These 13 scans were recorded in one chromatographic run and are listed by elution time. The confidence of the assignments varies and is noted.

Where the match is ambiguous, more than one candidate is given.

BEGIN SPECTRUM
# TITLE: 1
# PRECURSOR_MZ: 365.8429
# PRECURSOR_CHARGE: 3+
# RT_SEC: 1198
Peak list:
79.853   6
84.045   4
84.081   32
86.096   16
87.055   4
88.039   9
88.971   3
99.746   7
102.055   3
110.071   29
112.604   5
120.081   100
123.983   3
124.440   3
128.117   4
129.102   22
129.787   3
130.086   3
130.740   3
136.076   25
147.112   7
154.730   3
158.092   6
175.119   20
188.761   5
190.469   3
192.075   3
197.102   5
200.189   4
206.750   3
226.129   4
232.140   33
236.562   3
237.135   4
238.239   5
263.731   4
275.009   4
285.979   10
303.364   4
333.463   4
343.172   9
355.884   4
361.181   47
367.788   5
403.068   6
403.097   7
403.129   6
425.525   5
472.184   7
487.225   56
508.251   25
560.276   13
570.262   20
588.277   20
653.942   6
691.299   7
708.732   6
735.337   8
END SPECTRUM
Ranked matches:
1) (cam)-GRTDTFEGR (moderate, 70%)
Identified fragments: imm E-H2O = 84.045, a1+ = 87.055, imm D = 88.039, imm E = 102.055, imm F = 120.081, y1-NH3+ = 158.092, y1+ = 175.119, y2+ = 232.140, y3-H2O+ = 343.172, y3+ = 361.181, b4+ = 487.225, y4+ = 508.251, a5+ = 560.276, b5-H2O+ = 570.262, b5+ = 588.277, b6+ = 735.337

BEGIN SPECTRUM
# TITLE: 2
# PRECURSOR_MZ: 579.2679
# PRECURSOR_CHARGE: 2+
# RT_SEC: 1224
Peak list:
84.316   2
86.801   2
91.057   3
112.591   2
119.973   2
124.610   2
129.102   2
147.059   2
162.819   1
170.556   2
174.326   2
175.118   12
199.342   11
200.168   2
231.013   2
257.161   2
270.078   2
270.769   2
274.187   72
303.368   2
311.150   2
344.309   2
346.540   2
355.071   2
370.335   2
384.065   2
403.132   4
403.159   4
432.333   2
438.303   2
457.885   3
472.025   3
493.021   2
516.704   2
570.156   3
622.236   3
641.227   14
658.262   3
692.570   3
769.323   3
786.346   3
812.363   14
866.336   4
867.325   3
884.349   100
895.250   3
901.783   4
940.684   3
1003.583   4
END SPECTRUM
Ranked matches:
1) NQFNDKDVR with a sodium ion in place of a proton (+21.982 Da) (unlocalised) (moderate, 75%)
Identified fragments: y1+ = 175.118, y2-NH3+ = 257.161, y2+ = 274.187, b5+ = 641.227, b6+ = 769.323, b7-H2O+ = 866.336, b7-NH3+ = 867.325, b7+ = 884.349

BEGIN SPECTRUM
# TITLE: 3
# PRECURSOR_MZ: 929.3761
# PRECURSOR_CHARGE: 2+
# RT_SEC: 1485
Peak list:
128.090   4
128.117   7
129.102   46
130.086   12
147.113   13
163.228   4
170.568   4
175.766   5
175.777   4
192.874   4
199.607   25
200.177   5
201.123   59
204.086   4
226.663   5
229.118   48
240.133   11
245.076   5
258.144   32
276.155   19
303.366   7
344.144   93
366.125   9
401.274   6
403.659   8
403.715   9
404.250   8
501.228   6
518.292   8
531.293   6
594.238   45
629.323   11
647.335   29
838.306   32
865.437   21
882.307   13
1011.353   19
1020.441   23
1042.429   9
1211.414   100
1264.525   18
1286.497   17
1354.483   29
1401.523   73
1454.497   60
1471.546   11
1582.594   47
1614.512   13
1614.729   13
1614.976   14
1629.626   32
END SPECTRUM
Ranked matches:
1) VEDLDEDEEDENKEK + a sodium ion in place of a proton (+21.982 Da) (site open) (high, 90%)
Protein's organism: Schistosoma mansoni
Identified fragments: y1-H2O+ = 129.102, y1-NH3+ = 130.086, y1+ = 147.113, a2+ = 201.123, b2+ = 229.118, int ED = 245.076, y2-H2O+ = 258.144, y2+ = 276.155, b3+ = 344.144, int DLD(na) = 366.125, y3+ = 404.250, int ENKE = 501.228, y4+ = 518.292, b5+ = 594.238, y5-H2O+ = 629.323, y5+ = 647.335, b7+ = 838.306, y8+ = 1020.441, b10+ = 1211.414, y10+ = 1264.525, y11+ = 1401.523, b12+ = 1454.497, b13+ = 1582.594, y13+ = 1629.626

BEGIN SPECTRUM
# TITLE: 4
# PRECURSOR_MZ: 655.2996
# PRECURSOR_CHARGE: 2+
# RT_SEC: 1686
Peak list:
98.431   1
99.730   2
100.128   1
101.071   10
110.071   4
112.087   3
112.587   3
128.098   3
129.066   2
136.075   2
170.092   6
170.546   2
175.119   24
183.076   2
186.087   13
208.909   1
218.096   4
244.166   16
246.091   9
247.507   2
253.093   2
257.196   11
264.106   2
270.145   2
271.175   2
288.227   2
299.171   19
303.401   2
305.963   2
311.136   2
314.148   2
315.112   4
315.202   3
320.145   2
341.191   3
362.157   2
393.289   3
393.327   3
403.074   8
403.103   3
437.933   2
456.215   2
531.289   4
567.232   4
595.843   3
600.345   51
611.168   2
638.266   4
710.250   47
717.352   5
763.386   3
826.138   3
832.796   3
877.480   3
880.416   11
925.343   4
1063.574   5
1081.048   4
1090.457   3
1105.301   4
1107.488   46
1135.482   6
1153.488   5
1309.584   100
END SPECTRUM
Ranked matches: not identified

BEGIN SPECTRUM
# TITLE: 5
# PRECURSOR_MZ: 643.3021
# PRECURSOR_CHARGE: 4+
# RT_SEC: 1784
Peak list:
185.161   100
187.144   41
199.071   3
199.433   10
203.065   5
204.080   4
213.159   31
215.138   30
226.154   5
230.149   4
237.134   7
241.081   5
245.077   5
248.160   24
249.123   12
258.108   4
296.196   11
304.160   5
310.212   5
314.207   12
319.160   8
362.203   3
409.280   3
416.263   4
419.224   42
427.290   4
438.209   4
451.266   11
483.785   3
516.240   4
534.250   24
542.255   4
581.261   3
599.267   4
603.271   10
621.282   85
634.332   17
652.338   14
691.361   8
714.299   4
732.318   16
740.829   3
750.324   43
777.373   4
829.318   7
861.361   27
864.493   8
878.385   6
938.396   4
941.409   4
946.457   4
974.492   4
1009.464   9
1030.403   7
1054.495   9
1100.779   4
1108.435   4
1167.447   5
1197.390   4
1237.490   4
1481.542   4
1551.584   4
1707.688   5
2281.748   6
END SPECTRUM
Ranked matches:
1) VITIVHSNPKDEEN(deam)DQESDGNTK (high, 95%)
Precursor error: +0.5 ppm; Share of listed intensity explained: 62%
Identified fragments: int IT-CO = 187.144, int SD = 203.065, b2+ = 213.159, int IT = 215.138, int PK = 226.154, y2-H2O+ = 230.149, int VH = 237.134, int DE = 245.077, y2+ = 248.160, int QE = 258.108, b3-H2O+ = 296.196, b3+ = 314.207, y3+ = 362.203, b4-H2O+ = 409.280, y4+ = 419.224, b4+ = 427.290, int VHSN = 438.209, int TIVH = 451.266, y5-H2O+ = 516.240, y5+ = 534.250, int PKDEE = 599.267, y6-H2O+ = 603.271, y6+ = 621.282, y7-H2O+ = 732.318, y7+ = 750.324, y8-NH3+ = 861.361, b8+ = 864.493, y8+ = 878.385, y10+ = 1108.435, y13+ = 1481.542

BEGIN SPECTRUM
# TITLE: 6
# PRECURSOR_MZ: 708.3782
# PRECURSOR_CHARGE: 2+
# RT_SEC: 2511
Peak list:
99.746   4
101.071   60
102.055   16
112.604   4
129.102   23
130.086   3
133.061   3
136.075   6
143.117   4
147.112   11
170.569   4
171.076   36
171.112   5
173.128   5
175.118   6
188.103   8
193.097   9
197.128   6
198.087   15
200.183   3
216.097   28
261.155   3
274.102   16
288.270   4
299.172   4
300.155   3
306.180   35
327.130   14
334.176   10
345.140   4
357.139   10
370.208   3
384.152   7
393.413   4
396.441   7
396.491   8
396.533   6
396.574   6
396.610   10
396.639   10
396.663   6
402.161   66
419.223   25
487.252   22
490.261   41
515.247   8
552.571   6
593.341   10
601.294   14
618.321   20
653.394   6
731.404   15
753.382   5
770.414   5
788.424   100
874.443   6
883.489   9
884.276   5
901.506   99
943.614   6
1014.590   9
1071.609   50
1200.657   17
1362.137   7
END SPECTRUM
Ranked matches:
1) (cam)-ASEGIIGLQAGTNK (moderate, 70%)
Identified fragments: a1+ = 101.071, imm E = 102.055, y1-H2O+ = 129.102, y1-NH3+ = 130.086, int GI-CO = 143.117, y1+ = 147.112, int GI = 171.112, a2+ = 188.103, b2-H2O+ = 198.087, b2+ = 216.097, y2+ = 261.155, int SEG = 274.102, int GLQ = 299.172, int EGI = 300.155, b3-H2O+ = 327.130, b3+ = 345.140, int GLQA = 370.208, b4-H2O+ = 384.152, b4+ = 402.161, y4+ = 419.223, a5+ = 487.252, y5+ = 490.261, b5+ = 515.247, y6-NH3+ = 601.294, y6+ = 618.321, y7+ = 731.404, y8-H2O+ = 770.414, y8+ = 788.424, y9-H2O+ = 883.489, y9+ = 901.506, y10+ = 1014.590, y11+ = 1071.609, y12+ = 1200.657

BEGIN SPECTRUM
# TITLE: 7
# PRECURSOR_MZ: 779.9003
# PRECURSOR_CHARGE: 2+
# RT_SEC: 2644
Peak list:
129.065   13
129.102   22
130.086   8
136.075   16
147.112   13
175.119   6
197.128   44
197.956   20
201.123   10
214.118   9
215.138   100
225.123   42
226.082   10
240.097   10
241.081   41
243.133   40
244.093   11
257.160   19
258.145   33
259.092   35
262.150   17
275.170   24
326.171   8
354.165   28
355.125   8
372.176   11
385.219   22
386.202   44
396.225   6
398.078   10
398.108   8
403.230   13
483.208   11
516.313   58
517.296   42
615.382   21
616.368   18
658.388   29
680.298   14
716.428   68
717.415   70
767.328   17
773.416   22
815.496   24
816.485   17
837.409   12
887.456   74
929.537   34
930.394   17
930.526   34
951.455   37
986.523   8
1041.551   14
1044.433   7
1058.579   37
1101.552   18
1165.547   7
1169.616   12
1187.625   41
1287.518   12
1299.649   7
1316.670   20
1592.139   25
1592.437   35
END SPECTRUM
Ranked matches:
1) ELEEQN(deam)VTVLQQK (high, 85%)
2) ELEEQ(deam)NVTVLQQK (very low, 15%)
The peaks do not settle the modification site.
Precursor error: -1.6 ppm; Share of listed intensity explained: 55%
Identified fragments for the first candidate: y1-H2O+ = 129.102, y1-NH3+ = 130.086, y1+ = 147.112, int VT = 201.123, a2+ = 215.138, b2-H2O+ = 225.123, int EE-H2O = 241.081, b2+ = 243.133, int QN(deam) = 244.093, y2-H2O+ = 257.160, y2-NH3+ = 258.145, int EE = 259.092, y2+ = 275.170, b3-H2O+ = 354.165, b3+ = 372.176, y3-H2O+ = 385.219, y3-NH3+ = 386.202, y3+ = 403.230, b4-H2O+ = 483.208, y4+ = 516.313, y5+ = 615.382, y6+ = 716.428, y7+ = 815.496, y8+ = 930.526, y9-NH3+ = 1041.551, y9+ = 1058.579, y10-H2O+ = 1169.616, y10+ = 1187.625, y11-NH3+ = 1299.649, y11+ = 1316.670

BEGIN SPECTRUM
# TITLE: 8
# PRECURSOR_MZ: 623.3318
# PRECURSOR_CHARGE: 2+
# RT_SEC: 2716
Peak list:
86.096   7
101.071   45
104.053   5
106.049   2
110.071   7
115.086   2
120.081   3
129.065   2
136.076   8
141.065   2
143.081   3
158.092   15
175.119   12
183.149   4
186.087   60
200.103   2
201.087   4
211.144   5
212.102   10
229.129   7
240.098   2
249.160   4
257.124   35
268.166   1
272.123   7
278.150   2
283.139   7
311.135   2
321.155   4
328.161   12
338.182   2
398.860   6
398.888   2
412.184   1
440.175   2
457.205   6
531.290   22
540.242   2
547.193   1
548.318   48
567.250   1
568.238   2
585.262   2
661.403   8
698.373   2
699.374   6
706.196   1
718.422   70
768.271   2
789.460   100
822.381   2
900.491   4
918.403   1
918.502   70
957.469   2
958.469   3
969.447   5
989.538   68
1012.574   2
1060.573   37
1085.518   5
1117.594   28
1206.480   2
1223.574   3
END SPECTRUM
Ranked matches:
1) (cam)-AGAAEAGLPLYR (moderate, 75%)
Identified fragments: imm L/I = 86.096, a1+ = 101.071, int AA-CO = 115.086, b1+ = 129.065, imm Y = 136.076, int AA = 143.081, a2+ = 158.092, y1+ = 175.119, int LP-CO = 183.149, b2+ = 186.087, int GAA = 200.103, int AE = 201.087, int LP = 211.144, a3+ = 229.129, b3+ = 257.124, int GLP = 268.166, int AAE = 272.123, y2-NH3+ = 321.155, b4+ = 328.161, y2+ = 338.182, b5+ = 457.205, y4-NH3+ = 531.290, y4+ = 548.318, b7-H2O+ = 567.250, b7+ = 585.262, y5+ = 661.403, y6+ = 718.422, y7+ = 789.460, y8-H2O+ = 900.491, y8+ = 918.502, y9+ = 989.538, y10+ = 1060.573, y11+ = 1117.594

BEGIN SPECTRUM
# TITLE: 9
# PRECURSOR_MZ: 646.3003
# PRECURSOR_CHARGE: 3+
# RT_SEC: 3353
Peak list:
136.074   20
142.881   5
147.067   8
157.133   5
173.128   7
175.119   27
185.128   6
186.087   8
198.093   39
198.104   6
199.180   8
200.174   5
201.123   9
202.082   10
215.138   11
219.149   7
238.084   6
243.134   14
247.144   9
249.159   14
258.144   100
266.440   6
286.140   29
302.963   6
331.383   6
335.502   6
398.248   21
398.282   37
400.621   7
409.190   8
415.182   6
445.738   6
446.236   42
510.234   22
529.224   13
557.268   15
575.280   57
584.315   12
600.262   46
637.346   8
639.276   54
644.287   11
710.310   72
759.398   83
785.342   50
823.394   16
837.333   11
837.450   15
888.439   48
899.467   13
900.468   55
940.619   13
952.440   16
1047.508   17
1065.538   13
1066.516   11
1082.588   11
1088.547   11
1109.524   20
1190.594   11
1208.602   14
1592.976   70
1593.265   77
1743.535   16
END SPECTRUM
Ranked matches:
1) (cam)-DLENANASLELAETSM(ox)R (moderate, 70%)
Identified fragments: y1+ = 175.119, a2+ = 258.144, b2+ = 286.140, y3+ = 409.190, b3+ = 415.182, y4-CH4SO+ = 446.236, y4+ = 510.234, b4+ = 529.224, y5-CH4SO+ = 575.280, b5+ = 600.262, y5+ = 639.276, y6+ = 710.310, y7-CH4SO+ = 759.398, b7+ = 785.342, y7+ = 823.394, y8-CH4SO+ = 888.439, y8+ = 952.440, y9-H2O+ = 1047.508

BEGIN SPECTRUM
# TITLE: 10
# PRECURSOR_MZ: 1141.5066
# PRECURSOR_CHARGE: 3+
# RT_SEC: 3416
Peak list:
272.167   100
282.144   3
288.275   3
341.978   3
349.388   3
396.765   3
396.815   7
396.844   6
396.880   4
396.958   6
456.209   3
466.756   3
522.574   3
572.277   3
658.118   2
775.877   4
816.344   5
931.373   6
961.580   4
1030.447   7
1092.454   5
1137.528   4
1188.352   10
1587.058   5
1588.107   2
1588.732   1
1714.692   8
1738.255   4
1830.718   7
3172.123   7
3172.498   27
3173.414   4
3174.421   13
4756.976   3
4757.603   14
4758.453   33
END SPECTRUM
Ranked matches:
1) TM(ox)N(deam)GVSTSDSLIVPTTSPDQTNEVDDEGQDPR (low, 50%)
2) TM(ox)NGVSTSDSLIVPTTSPDQTNEVDDEGQDPR picked at isotope +1 (very low, 10%)
Either deamidation, or the instrument picked a heavier isotope.
Identified fragments for the first candidate: y2+ = 272.167, b5-CH4SO+ = 456.209, y5+ = 572.277, y7+ = 816.344, y8+ = 931.373, y9+ = 1030.447, b11-H2O+ = 1092.454, y15+ = 1714.692, y30+ = 3174.421

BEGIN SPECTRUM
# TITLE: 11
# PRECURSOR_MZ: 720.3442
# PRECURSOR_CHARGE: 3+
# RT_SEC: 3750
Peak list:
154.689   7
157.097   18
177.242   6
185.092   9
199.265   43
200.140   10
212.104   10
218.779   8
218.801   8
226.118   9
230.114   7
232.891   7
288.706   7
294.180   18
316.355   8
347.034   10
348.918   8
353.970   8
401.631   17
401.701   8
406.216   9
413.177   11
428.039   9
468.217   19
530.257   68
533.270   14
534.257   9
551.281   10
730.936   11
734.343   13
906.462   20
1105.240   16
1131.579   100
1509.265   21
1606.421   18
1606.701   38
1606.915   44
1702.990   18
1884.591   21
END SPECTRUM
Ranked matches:
1) (cam)-ATSNVFGM(ox)FPQNQIQEFK (low, 40%)
Identified fragments: b2-H2O+ = 212.104, int PQ = 226.118, b2+ = 230.114, y2+ = 294.180, b4-H2O+ = 413.177, int PQNQ = 468.217, b5+ = 530.257, y4-H2O+ = 533.270, y4-NH3+ = 534.257, y4+ = 551.281, b7+ = 734.343, y7+ = 906.462, y9+ = 1131.579

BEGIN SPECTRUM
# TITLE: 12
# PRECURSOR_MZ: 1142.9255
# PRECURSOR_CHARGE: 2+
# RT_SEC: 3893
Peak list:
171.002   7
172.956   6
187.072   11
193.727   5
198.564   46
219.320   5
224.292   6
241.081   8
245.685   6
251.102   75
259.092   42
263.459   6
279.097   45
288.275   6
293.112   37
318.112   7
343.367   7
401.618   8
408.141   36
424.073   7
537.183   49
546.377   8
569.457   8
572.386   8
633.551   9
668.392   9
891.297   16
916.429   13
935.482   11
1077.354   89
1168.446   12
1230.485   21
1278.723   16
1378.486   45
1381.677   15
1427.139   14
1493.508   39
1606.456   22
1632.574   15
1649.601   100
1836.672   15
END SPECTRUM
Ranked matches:
1) DYEEVGVDSVDGEGEGEGEEY, carrying a sodium ion in place of a proton (+21.982 Da) at an undetermined site (low, 40%)
Identified fragments: int GE = 187.072, int EE-H2O = 241.081, a2+ = 251.102, int EE = 259.092, b2+ = 279.097, y2-H2O+ = 293.112, b3+ = 408.141, b4+ = 537.183, y8+ = 891.297, y10+ = 1077.354, y13+ = 1378.486, y14+ = 1493.508, y16+ = 1649.601

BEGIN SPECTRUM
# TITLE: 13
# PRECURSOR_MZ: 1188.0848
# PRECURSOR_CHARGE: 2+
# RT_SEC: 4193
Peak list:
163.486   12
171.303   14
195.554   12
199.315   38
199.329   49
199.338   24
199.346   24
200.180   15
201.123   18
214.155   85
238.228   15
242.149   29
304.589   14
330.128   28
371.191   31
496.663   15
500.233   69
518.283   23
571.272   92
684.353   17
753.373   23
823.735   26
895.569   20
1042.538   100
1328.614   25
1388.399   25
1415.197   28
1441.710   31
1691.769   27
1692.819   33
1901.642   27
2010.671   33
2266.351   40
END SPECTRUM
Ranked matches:
1) (cam)-AIEEAISYLDGNPQAEVEELK (low, 40%)
Identified fragments: int IS = 201.123, a2+ = 214.155, b2+ = 242.149, int EEA = 330.128, b3+ = 371.191, b4+ = 500.233, y4+ = 518.283, b5+ = 571.272, b6+ = 684.353, b7-H2O+ = 753.373, y9+ = 1042.538, y13+ = 1441.710

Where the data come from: Biological source: Schistosoma mansoni. Experimental condition: material: esophageal fragment of adult worm; time: adult, 45 days after mouse infection. Digestion protease: trypsin. Note that the instrument was Q Exactive HF.